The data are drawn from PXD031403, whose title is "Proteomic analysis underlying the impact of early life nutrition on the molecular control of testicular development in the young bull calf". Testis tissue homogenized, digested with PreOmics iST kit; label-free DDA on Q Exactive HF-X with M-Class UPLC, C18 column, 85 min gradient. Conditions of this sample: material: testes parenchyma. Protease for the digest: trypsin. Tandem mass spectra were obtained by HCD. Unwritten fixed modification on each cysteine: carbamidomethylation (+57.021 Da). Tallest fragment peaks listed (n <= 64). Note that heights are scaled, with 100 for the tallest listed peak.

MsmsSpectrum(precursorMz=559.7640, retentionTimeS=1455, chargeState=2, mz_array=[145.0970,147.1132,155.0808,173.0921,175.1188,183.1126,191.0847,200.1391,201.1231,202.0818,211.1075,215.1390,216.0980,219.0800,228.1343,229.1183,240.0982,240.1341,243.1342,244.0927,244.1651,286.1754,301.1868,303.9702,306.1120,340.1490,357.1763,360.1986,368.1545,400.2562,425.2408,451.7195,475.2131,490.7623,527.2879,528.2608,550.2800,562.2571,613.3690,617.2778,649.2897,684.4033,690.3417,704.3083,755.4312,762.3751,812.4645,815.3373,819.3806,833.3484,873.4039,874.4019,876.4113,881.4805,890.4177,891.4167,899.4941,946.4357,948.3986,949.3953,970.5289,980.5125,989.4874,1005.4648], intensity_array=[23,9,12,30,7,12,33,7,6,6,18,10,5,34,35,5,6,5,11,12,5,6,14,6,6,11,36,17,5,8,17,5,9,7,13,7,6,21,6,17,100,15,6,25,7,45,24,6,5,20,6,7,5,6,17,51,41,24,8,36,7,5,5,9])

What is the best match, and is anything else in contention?
TALESPEEDK - 0.99

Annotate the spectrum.
145.0970: a2; 147.1132: y1; 155.0808: b2-H2O; 173.0921: b2; 286.1754: b3; 617.2778: y5; 704.3083: y6; 815.3373: y7-H2O; 833.3484: y7; 946.4357: y8
Probable second peptide in the scan: LNELSSDANR (2+), giving 175.1188: y1; 228.1343: b2; 357.1763: b3; 360.1986: y3; 562.2571: y5; 649.2897: y6; 762.3751: y7; 891.4167: y8; 1005.4648: y9